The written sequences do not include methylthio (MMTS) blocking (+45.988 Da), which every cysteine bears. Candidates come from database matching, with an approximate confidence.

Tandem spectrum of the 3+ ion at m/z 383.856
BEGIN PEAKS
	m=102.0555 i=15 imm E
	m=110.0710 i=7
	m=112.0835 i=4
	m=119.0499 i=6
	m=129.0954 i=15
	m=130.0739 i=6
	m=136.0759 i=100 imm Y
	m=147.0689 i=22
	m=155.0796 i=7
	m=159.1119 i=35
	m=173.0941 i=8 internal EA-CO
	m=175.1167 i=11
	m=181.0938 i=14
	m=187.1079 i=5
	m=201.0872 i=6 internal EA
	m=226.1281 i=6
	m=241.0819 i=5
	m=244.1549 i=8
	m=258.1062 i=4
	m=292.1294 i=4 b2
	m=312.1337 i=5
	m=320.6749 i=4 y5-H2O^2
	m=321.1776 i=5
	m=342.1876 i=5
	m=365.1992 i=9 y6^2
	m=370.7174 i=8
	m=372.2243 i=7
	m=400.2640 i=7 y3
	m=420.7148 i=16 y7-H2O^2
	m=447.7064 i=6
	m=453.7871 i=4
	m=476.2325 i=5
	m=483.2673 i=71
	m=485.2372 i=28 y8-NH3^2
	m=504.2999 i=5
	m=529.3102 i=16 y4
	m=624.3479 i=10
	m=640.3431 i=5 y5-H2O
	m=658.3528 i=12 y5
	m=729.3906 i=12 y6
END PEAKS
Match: YQEAEERPK
Estimated confidence: confident
Other possibilities: none
Modifications: none | Elemental formula: C49H76N14O18 | Intensity explained: 46% | Source protein: Heat shock protein 105 kDa (HSPH1, A0A8V0XZA9) | Protein positions: 702-710 | Precursor neutral mass: 1148.546 Da | Stretches of unproven order: Y1-Q2, R7-K9

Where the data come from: The origin of the sample is Gallus gallus. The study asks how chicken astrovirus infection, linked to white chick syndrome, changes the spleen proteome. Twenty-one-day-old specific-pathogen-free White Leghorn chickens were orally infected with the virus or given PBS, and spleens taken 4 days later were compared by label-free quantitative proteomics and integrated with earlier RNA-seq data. Sample details: strain: specific-pathogen-free White Leghorn; material: spleen; time: 4 days post-infection. Digestion of the proteins employed trypsin. MS used: Q Exactive.